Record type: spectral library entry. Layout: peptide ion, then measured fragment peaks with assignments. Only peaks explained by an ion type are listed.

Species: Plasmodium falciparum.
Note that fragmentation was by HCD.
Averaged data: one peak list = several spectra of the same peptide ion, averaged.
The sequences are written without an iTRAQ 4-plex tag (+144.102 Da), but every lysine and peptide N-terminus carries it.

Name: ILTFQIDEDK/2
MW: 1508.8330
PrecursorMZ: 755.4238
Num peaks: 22
145.109 248 whole tag
230.198 49 a1
258.193 48 b1
291.215 999 y1
388.233 51 y2-H2O
406.241 117 y2
454.315 324 b3-H2O
472.327 56 b3
517.273 132 y3-H2O
535.283 248 y3
591.398 69 a4
601.382 96 b4-H2O
619.396 43 b4
650.310 259 y4
746.425 64 precursor-H2O^2
747.452 90 b5
763.396 165 y5
860.540 54 b6
874.435 83 y6-NH3
891.460 83 y6
975.561 46 b7
1038.519 112 y7
Match confidence: high